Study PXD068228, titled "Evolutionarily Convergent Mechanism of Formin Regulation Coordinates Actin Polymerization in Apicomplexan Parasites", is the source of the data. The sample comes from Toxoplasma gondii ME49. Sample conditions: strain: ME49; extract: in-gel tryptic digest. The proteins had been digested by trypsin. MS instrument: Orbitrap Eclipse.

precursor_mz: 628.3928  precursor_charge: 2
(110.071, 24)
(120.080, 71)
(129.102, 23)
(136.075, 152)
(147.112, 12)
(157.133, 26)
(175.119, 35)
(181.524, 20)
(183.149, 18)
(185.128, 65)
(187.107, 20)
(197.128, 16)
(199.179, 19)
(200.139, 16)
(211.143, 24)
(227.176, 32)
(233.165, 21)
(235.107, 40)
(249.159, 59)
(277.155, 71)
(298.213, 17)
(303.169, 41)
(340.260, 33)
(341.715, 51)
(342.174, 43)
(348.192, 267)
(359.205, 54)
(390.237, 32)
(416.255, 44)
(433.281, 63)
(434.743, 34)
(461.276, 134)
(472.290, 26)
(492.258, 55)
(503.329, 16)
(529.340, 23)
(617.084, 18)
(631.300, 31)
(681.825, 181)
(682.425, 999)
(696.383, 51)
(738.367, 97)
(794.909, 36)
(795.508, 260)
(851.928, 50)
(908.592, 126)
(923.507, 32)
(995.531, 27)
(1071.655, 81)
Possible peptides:
* LAYLLPLLPSR (99%)
PTMs: none | Calculated mass: 1254.7700 Da | Precursor error: +0.8 ppm | Share of listed intensity explained: 73% | Bonds covered: 7 of 10 | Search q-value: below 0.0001 | Species: Toxoplasma gondii | Neutral mass: 1254.771 Da
Annotated peaks: immonium Y at 136.075; a2 at 157.133; y1 at 175.119; int. LP-CO at 183.149; b2 at 185.128; int. LL-CO at 199.179; int. LP at 211.143; int. LL at 227.176; int. AY at 235.107; int. YL-CO at 249.159; int. YL at 277.155; y6^2 at 341.715; y3-NH3 at 342.174; b3 at 348.192; y3 at 359.205; int. YLL at 390.237; a4 at 433.281; b4 at 461.276; y4 at 472.290; y6 at 682.425; y7 at 795.508; y8 at 908.592; y9 at 1071.655